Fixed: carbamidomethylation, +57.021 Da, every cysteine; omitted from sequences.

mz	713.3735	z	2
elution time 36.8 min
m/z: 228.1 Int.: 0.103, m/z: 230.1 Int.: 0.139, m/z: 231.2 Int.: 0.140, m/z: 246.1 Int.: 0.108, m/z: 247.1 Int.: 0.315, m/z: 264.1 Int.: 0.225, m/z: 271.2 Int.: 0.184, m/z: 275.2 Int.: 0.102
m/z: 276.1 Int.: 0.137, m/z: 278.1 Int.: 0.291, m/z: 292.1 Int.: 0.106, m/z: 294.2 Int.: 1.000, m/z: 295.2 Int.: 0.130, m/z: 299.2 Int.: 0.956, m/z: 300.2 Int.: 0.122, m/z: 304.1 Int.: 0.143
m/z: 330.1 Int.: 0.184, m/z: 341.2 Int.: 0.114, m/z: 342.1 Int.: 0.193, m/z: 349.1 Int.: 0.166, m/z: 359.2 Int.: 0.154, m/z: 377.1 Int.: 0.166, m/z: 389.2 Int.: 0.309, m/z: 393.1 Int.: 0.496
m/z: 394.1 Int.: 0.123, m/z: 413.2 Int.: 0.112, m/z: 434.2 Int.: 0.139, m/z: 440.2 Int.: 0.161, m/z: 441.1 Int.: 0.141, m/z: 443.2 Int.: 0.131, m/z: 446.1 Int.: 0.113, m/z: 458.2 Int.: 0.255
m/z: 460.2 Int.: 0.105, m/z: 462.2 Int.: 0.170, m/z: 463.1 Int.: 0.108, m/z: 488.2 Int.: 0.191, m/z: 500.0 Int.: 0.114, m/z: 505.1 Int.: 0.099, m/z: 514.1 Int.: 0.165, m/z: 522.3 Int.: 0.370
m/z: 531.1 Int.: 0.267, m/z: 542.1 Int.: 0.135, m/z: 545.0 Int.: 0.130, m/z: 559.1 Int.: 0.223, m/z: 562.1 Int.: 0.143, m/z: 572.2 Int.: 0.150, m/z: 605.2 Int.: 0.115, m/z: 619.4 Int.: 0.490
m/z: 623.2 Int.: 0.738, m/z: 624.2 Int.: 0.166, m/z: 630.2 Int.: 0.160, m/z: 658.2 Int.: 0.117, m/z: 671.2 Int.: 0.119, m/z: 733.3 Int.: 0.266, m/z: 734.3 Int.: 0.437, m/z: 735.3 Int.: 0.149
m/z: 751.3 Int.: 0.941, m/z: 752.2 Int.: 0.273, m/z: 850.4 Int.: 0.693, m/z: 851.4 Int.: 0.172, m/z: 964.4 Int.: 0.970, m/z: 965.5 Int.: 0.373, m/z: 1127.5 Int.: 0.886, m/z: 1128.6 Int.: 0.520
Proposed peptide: IGQYNVQTEVFK, secure, 99%
Molecular formula: C65H100N16O20
Theoretical neutral mass: 1424.7300 Da
Error: +1.7 ppm
Intensity explained: 63%
Backbone bonds with an ion: 8 of 11
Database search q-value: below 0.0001
Precursor neutral mass: 1424.732 Da
Identified fragments: a3 (271.2), y2-H2O (276.1), y2 (294.2), b3 (299.2), y3 (393.1), y3 isotope (394.1), a4 (434.2), b4 (462.2), y4-NH3 (505.1), y4 (522.3), b5-NH3 (559.1), y5-H2O (605.2), y5 (623.2), y5 isotope (624.2), b6-NH3 (658.2), y6-H2O (733.3), y6-NH3 (734.3), y6-NH3 isotope (735.3), y6 (751.3), y6 isotope (752.2), y7 (850.4), y7 isotope (851.4), y8 (964.4), y8 isotope (965.5), y9 (1127.5), y9 isotope (1128.6)

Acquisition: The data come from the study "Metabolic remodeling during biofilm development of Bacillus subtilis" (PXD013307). The sample was taken from Bacillus subtilis subsp. subtilis NCIB 3610 = ATCC 6051 = DSM 10. Sample conditions: strain: NCIB 3610; material: pellicle biofilm cells; time: 28 h. The protease used was trypsin. Fragmented using HCD. Fragments were measured at unit resolution, so match them within 0.5 m/z.